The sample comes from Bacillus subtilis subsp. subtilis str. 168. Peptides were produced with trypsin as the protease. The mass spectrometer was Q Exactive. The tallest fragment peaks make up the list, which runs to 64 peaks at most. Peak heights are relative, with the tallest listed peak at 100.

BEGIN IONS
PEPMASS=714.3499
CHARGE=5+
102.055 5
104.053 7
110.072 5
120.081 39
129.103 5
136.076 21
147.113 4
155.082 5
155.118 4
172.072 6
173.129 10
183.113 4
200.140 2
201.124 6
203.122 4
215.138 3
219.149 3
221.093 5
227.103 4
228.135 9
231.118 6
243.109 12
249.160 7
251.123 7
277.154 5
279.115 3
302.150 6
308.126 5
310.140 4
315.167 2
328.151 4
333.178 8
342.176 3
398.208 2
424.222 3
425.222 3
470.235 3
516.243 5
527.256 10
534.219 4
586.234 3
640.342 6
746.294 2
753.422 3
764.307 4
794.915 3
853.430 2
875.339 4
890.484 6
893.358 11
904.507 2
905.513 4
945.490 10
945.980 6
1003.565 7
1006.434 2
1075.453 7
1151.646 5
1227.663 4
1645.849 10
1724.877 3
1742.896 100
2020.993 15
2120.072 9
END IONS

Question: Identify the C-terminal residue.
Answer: K = lysine.

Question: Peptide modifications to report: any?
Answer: No modifications to list.

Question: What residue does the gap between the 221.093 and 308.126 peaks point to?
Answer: Difference 87.033, in line with serine (S) (residue mass 87.032).

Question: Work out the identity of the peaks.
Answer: 102.055 is immonium E, 104.053 is immonium M, 110.072 is immonium H, 120.081 is immonium F, 129.103 is y1-H2O, 136.076 is immonium Y, 147.113 is y1, 155.082 is int(PG), 172.072 is int(NG), 173.129 is int(IS-CO), 183.113 is int(IS-H2O), 200.140 is int(LN-CO), 201.124 is int(IS), 203.122 is int(VM-CO), 221.093 is b2, 227.103 is int(PE), 228.135 is int(LN), 231.118 is int(VM), 243.109 is int(NGA), 251.123 is int(MF-CO), 279.115 is int(MF), 302.150 is int(FPG), 308.126 is b3, 310.140 is int(PET-H2O), 315.167 is y3-H2O, 328.151 is int(PET), 333.178 is y3, 342.176 is int(NGAV), 470.235 is y4, 516.243 is int(PGFVD), 527.256 is y5, 534.219 is b5, 586.234 is int(PETEE), 640.342 is y6, 746.294 is b7-H2O, 753.422 is y7, 764.307 is b7, 794.915 is y14(2+), 875.339 is b8-H2O, 890.484 is y8, 893.358 is b8, 945.490 is y17(2+), 1003.565 is y9, 1006.434 is b9, 1075.453 is b10-H2O, 1227.663 is y11, 1645.849 is y15, 1724.877 is y16-H2O, 1742.896 is y16, 2020.993 is y18, 2120.072 is y19

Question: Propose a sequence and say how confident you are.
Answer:
* YGSPETEEISLNGAVMFPGFVDSHLHLIGHGEK, confident, 99%

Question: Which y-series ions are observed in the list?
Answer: y1, y3, y4, y5, y6, y7, y8, y9, y11, y14, y15, y16, y17, y18 and y19.

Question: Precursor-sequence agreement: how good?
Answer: Error -0.3 ppm vs. calculated m/z 714.3501.

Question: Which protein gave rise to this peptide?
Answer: Putative amidohydrolase YtcJ (ytcJ, O34355), residues 43 to 75.